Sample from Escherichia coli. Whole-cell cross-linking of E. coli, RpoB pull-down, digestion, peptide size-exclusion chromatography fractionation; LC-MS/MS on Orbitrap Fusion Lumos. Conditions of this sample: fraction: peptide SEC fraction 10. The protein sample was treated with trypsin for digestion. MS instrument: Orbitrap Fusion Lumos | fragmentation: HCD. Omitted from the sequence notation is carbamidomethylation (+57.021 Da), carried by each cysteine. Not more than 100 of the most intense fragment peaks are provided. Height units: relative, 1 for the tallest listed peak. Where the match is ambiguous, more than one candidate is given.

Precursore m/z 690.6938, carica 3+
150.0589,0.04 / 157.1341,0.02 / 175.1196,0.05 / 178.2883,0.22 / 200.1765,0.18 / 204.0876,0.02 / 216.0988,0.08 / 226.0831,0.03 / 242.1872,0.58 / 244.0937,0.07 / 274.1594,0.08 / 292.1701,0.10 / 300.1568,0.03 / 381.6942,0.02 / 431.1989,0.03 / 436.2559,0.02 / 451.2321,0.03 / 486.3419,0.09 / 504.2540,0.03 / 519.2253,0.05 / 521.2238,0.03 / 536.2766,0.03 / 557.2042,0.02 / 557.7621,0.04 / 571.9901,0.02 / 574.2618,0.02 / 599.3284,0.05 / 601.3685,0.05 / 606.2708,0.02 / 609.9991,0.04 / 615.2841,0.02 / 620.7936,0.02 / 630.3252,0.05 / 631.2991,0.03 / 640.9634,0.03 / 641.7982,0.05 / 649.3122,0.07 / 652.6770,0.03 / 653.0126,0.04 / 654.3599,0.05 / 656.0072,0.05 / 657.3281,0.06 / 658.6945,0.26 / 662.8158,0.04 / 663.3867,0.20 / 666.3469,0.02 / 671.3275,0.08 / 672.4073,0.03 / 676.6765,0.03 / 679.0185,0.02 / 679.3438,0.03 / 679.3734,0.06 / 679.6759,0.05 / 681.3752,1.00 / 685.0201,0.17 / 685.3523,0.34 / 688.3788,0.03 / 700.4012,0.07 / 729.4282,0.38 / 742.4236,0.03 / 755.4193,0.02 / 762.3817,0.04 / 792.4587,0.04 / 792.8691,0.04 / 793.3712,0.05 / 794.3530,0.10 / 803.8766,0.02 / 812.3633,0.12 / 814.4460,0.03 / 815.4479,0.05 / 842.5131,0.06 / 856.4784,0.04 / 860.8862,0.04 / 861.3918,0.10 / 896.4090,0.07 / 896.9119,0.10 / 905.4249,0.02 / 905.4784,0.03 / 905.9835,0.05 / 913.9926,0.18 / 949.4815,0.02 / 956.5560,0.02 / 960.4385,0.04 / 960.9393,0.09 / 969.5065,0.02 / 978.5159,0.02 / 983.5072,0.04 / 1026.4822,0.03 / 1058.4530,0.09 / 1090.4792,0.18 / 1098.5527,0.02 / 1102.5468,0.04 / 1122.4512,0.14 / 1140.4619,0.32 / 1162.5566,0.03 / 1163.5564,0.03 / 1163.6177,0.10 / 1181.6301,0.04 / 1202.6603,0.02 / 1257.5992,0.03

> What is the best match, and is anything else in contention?
NEDEVRKENNLGADVVLR
Confidence: 0.99

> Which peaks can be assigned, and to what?
m/z 175.12: y1
m/z 216.10: a2
m/z 226.08: b2-H2O
m/z 244.09: b2
m/z 486.34: y4
m/z 557.76: b9²⁺
m/z 601.37: y5
m/z 606.27: b10-NH3²⁺
m/z 652.68: y17³⁺
m/z 653.01: y17³⁺ isotope
m/z 662.82: b11-NH3²⁺
m/z 671.33: b11²⁺
m/z 672.41: y6
m/z 685.02: precursor-NH3³⁺
m/z 685.35: precursor-NH3³⁺ isotope
m/z 729.43: y7
m/z 742.42: y13²⁺
m/z 792.87: b14²⁺
m/z 793.37: b14²⁺ isotope
m/z 842.51: y8
m/z 856.48: y15²⁺
m/z 905.48: y16-NH3²⁺
m/z 905.98: y16-NH3²⁺ isotope
m/z 913.99: y16²⁺
m/z 956.56: y9
m/z 969.51: y17-H2O²⁺
m/z 978.52: y17²⁺
m/z 1181.63: y11-H2O